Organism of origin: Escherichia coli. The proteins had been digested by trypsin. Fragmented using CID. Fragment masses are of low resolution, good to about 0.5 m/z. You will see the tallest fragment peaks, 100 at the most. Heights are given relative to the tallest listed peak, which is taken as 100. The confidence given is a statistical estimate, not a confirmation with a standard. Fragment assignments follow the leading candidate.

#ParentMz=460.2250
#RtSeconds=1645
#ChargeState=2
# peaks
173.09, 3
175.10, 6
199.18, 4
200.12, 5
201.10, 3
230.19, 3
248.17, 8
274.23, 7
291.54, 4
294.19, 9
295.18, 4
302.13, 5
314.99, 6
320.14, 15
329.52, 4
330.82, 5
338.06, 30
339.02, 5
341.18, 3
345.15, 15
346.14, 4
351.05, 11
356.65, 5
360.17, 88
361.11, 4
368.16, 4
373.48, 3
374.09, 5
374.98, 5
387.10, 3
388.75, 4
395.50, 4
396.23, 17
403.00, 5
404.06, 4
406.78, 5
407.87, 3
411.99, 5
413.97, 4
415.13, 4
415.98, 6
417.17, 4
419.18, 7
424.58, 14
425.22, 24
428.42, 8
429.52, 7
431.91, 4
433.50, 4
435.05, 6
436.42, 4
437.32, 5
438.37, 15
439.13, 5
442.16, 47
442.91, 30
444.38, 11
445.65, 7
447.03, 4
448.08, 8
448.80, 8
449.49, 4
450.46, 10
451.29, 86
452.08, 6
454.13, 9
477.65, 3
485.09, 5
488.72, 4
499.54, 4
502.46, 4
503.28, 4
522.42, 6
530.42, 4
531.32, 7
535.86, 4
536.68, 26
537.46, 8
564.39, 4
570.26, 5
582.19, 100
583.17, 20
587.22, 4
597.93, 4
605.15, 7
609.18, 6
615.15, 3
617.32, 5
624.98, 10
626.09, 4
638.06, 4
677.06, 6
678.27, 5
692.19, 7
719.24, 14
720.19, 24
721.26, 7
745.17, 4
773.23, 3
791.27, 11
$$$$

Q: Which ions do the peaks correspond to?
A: [(175.10, "y1+"), (485.09, "y3+"), (582.19, "y4+"), (719.24, "y5+"), (360.17, "y5++"), (424.58, "y6++"), (435.05, "b4+"), (745.17, "b6+"), (173.09, "a2+"), (320.14, "b3-H2O+ or y2-H2O+"), (338.06, "b3+ or y2+"), (451.29, "precursor-H2O++"), (583.17, "y4+ iso1")]

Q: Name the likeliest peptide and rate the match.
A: AEHPFYR (90%)

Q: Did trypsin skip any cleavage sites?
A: It has none.

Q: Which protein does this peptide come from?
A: Tat proofreading chaperone DmsD (dmsD, P69854), residues 170 to 176.

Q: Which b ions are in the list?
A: b4 and b6.

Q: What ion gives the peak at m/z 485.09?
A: What appears at m/z 485.09 is y3+, namely the last 3 residues (FYR), charge 1+.